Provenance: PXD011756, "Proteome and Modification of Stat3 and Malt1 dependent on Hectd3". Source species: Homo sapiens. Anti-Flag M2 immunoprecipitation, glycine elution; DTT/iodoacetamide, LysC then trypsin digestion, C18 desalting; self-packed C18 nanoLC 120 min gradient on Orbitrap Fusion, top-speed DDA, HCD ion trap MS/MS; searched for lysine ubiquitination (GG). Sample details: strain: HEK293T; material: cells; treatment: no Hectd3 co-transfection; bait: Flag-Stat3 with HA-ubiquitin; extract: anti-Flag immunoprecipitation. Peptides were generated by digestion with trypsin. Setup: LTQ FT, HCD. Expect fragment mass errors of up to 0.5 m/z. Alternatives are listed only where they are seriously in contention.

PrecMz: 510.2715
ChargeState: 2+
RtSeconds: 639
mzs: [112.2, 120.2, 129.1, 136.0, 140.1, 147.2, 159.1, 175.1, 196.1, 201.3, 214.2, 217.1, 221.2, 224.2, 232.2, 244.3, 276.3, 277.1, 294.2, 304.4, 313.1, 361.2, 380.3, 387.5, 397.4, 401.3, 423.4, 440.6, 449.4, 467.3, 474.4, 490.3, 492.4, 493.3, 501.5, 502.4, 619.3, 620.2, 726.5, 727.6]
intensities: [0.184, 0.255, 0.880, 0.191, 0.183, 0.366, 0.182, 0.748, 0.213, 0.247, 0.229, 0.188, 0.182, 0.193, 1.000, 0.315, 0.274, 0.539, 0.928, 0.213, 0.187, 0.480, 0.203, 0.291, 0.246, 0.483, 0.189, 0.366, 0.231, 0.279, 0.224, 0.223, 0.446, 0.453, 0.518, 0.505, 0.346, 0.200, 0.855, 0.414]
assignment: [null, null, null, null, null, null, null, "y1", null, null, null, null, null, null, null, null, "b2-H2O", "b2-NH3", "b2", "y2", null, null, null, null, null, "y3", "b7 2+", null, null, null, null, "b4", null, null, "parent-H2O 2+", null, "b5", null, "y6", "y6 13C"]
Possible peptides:
  HRPVEPER (prob. 98%)
Theoretical neutral mass: 1018.5308 Da | Precursor error: -2.3 ppm | Organism: Homo sapiens | Measured neutral mass: 1018.528 Da | Stretches of unproven order: H1-R2, P3-V4